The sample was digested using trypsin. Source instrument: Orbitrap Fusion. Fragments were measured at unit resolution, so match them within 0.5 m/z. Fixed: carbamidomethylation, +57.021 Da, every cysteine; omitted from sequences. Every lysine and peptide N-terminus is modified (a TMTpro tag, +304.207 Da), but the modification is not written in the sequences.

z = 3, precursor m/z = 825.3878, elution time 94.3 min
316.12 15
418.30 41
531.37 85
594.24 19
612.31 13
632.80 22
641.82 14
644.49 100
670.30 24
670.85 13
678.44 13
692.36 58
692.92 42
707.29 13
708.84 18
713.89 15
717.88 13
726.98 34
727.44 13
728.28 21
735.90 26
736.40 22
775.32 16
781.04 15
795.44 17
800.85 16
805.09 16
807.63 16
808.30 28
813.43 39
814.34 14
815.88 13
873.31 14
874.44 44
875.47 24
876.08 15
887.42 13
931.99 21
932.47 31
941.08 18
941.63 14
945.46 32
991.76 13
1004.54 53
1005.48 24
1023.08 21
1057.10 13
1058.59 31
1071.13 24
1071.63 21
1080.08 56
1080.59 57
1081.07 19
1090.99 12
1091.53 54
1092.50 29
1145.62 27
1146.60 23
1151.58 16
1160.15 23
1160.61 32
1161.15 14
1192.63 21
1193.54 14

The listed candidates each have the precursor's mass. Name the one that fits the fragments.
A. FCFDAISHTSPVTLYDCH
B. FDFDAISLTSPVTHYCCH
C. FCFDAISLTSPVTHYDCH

It's A: FCFDAISHTSPVTLYDCH. A count of matched b and y ions gives 21 for A, 5 for B and 13 for C.

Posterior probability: 99%
What each peak is: 316.12 is y2, 594.24 is y4, 707.29 is y5, 808.30 is y6, 1004.54 is y8, 1091.53 is y9, 1192.63 is y10, 708.84 is y12^2+, 800.85 is y14^2+, 612.31 is b2, 874.44 is b4, 945.46 is b5, 1058.59 is b6, 1145.62 is b7, 641.82 is b8^2+, 692.36 is b9^2+, 735.90 is b10^2+, 941.08 is b14^2+, 1080.08 is b16^2+, 1160.15 is b17^2+, 726.98 is b10-H2O^2+, 1071.13 is b16-H2O^2+, 931.99 is y16^2+ or b14-H2O^2+, 875.47 is b4 13C, 1005.48 is y8 13C, 1092.50 is y9 13C, 1146.60 is b7 13C, 1193.54 is y10 13C